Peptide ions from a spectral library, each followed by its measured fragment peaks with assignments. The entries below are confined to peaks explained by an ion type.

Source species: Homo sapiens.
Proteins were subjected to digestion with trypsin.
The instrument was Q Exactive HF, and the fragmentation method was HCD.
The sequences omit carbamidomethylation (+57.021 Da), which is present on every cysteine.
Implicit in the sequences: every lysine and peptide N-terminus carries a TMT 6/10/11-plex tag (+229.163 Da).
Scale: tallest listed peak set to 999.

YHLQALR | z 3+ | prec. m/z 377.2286
110.072	999	H immonium
112.087	88	R-NH3 immonium
136.076	117	Y immonium
157.134	104	int AL-CO
158.092	218	y1-NH3
172.108	49	int QA-CO
175.119	610	y1
185.128	49	int AL
200.103	54	int QA
223.155	28	int HL-CO
230.170	792	cleaved tag
242.150	79	int LQ
251.150	38	int HL
265.650	98	b2++
271.176	152	y2-NH3
288.203	127	y2
313.187	92	b3-H2O++
342.213	49	y3-NH3
359.240	260	y3
365.238	384	a1
369.224	34	y6++
393.233	824	b1
469.288	97	y4-H2O
470.272	221	y4-NH3
487.298	307	y4
502.297	278	a2
530.293	458	b2
600.383	139	y5
643.377	38	b3
Posterior probability: 99%

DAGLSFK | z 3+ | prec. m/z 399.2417
120.081	719	F immonium
230.170	614	cleaved tag
345.197	206	b1
359.249	38	y1-NH3
376.276	999	y1
388.239	94	a2
416.234	321	b2
445.260	88	a3
473.256	754	b3
523.344	206	y2
558.345	183	a4
586.340	142	b4
610.376	101	y3
655.361	73	b5-H2O
673.371	44	b5
Posterior probability: 99%